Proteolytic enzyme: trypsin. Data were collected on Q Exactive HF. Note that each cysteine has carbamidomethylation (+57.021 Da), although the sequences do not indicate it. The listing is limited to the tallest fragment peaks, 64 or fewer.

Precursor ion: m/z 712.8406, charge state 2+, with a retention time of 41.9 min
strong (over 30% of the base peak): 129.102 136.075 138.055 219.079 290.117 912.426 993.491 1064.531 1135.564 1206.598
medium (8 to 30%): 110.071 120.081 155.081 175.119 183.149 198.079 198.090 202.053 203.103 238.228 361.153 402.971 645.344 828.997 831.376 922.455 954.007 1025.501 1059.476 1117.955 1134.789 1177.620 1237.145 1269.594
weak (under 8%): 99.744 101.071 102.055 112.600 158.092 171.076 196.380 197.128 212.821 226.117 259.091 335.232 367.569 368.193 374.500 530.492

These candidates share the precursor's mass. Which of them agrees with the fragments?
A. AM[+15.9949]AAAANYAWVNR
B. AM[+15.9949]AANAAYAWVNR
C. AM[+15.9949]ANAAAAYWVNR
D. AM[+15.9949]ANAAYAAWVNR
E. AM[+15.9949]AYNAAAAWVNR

A
A count of matched b and y ions gives 10 for A, 8 for B, 5 for C, 6 for D and 6 for E.

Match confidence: 0.99
Fragment ions: {"175.119": "y1", "645.344": "y5", "922.455": "y7", "993.491": "y8", "1064.531": "y9", "1135.564": "y10", "1206.598": "y11", "219.079": "b2", "290.117": "b3", "361.153": "b4", "158.092": "y1-NH3", "155.081": "b2-CH4SO", "226.117": "b3-CH4SO", "368.193": "b5-CH4SO", "136.075": "Imm-Y"}